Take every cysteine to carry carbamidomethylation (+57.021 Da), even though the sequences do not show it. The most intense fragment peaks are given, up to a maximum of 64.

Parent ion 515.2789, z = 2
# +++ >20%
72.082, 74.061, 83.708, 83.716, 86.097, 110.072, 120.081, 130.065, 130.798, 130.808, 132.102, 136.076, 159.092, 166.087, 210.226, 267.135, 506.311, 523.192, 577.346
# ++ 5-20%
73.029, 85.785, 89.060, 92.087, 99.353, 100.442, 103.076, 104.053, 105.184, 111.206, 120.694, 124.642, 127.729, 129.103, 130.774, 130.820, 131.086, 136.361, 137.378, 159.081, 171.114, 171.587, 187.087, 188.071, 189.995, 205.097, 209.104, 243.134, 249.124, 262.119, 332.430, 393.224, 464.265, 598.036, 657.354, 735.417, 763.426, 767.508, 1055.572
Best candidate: HALALAWTF - very strong
Error: -1.1 ppm
Share of listed intensity explained: 38%
Protein: Membrane-bound acylglycerophosphatidylinositol O-acyltransferase MBOAT7 (MBOAT7, Q96N66)
Protein positions: 72-80
Protein's organism: Homo sapiens
Measured neutral mass: 1028.543 Da
Interpreted peaks:
74.061: imm(T)
86.097: imm(L/I)
110.072: imm(H)
120.081: imm(F)
159.092: imm(W)
166.087: y1
209.104: b2
249.124: y2-H2O
267.135: y2
393.224: b4
506.311: b5
577.346: b6
763.426: b7

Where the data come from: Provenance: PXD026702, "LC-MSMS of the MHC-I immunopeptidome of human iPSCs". The sample material stems from Homo sapiens. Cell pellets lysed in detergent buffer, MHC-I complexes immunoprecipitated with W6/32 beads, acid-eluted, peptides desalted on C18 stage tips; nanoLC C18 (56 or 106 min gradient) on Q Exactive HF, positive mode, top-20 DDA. No protease was used to prepare these peptides. Data acquired on Q Exactive HF.